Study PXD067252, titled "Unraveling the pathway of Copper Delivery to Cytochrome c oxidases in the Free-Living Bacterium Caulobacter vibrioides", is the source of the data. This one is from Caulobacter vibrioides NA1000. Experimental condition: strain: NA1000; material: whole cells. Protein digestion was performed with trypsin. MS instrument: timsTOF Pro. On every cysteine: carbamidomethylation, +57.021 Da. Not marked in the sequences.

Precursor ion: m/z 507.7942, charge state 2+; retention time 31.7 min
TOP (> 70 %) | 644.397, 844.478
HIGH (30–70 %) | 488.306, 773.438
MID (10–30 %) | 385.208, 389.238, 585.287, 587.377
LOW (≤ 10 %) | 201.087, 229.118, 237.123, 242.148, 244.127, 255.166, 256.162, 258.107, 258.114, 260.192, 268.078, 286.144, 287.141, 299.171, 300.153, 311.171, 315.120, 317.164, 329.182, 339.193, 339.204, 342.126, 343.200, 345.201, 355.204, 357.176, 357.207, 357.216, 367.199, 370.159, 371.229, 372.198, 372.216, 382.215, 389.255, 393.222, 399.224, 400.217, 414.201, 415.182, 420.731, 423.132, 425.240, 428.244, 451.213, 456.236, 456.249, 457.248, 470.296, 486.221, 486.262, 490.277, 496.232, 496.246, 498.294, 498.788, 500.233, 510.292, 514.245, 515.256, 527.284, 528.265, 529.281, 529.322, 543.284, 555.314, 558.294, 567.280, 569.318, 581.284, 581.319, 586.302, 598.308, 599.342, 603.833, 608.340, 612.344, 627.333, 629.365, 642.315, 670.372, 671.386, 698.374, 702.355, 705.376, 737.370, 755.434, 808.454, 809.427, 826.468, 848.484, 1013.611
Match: GIAEGVVEIK (confidence 99%)
Chemical formula: C45H79N11O15
Calculated monoisotopic mass: 1013.5757 Da
Mass error: -1.8 ppm
Bonds covered: 7 of 9
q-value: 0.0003
From protein: Proline--tRNA ligase (proS, B8GWT1)
Protein positions: 409-418
Organism: Caulobacter vibrioides
Labelled peaks: 201.087 (internal-AE), 229.118 (internal-VE), 242.148 (b3), 258.107 (internal-AEG), 260.192 (y2), 357.176 (internal-AEGV), 371.229 (y3-H2O), 372.216 (y3-NH3), 385.208 (internal-EGVV), 389.238 (y3), 470.296 (y4-H2O), 488.306 (y4), 498.788 (p-H2O^2+), 527.284 (b6), 587.377 (y5), 608.340 (b7-H2O), 644.397 (y6), 737.370 (b8-H2O), 755.434 (y7-H2O), 773.438 (y7), 826.468 (y8-H2O), 844.478 (y8)